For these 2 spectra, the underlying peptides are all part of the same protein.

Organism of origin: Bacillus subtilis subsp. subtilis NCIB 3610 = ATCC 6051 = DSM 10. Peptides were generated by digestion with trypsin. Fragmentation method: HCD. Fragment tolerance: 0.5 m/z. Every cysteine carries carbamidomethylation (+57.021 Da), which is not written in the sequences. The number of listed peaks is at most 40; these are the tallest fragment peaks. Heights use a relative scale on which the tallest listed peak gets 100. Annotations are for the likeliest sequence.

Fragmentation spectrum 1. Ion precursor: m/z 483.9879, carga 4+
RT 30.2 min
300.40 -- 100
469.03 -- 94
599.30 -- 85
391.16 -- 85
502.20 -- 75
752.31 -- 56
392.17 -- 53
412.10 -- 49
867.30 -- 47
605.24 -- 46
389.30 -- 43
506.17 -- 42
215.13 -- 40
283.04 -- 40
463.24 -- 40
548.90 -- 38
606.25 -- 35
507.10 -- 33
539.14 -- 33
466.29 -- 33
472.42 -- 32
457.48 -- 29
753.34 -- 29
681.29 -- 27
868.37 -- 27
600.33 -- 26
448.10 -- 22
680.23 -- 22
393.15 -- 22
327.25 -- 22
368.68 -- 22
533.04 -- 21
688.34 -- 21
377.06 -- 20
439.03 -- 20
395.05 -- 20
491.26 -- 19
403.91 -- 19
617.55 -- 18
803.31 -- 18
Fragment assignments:
m/z 389.30: y3 +LTR
m/z 502.20: y4 +L
m/z 599.30: y5 +P
m/z 368.68: y6^2 +H
m/z 548.90: y9^2 +SWS
m/z 617.55: y10^2 +H
m/z 469.03: y12^3 +GN
m/z 752.31: y13^2 +V
m/z 283.04: b3-H2O
m/z 600.33: y5 M+1
Sequence: EGNEVGNHSWSHPLLTR (secure)

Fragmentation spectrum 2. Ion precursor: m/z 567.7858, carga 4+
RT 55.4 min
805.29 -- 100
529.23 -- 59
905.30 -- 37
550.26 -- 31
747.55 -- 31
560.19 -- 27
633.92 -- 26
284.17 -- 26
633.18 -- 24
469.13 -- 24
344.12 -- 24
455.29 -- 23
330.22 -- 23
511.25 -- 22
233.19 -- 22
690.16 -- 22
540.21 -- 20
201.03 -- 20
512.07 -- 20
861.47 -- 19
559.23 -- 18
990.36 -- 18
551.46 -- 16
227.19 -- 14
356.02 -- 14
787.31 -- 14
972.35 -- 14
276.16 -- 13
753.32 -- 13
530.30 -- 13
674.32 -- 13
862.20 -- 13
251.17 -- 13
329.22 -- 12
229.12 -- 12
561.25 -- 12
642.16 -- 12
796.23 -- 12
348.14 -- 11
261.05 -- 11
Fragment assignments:
m/z 284.17: y2 +HK
m/z 560.19: y4 +YL
m/z 990.36: y8
m/z 633.18: y10^2 +FK
m/z 690.16: y11^2 +I
m/z 747.55: y12^2 +D
m/z 805.29: y13^2 +D
m/z 905.30: y15^2 +SI
m/z 972.35: y8-H2O
m/z 529.23: b5-H2O
m/z 861.47: y7 or y14^2
m/z 530.30: b5-H2O M+1
m/z 561.25: y4 M+1
Sequence: QAFLSIDDIFKEDADYLHK (secure)

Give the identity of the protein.
Peptidoglycan-N-acetylmuramic acid deacetylase PdaC (pdaC, O34798).

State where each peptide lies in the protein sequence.
QAFLSIDDIFKEDADYLHK (150-168), EGNEVGNHSWSHPLLTR (329-345).

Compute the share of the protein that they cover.
Coverage 8% (36/467 residues).